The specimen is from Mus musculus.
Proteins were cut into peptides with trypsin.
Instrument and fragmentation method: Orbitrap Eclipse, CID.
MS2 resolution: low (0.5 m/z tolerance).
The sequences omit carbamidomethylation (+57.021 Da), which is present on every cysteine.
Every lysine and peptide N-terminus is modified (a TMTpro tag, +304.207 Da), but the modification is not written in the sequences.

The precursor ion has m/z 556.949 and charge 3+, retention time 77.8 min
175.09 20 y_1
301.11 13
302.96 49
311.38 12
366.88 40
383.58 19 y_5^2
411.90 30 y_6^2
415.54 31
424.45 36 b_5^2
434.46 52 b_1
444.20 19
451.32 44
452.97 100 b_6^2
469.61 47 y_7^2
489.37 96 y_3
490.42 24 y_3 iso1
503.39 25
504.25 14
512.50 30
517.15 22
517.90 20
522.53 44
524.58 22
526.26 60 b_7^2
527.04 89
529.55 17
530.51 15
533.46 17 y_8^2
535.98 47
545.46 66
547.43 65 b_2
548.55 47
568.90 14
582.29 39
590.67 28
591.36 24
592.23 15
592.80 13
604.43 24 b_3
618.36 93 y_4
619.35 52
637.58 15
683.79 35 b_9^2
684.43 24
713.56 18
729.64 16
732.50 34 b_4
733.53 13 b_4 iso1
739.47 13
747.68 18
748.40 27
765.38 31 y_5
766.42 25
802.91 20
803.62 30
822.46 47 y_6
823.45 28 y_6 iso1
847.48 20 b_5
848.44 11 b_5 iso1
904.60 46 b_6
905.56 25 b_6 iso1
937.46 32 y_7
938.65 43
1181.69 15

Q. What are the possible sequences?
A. EIGQDGFEWQR (confidence 99%)

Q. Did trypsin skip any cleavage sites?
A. No missed sites.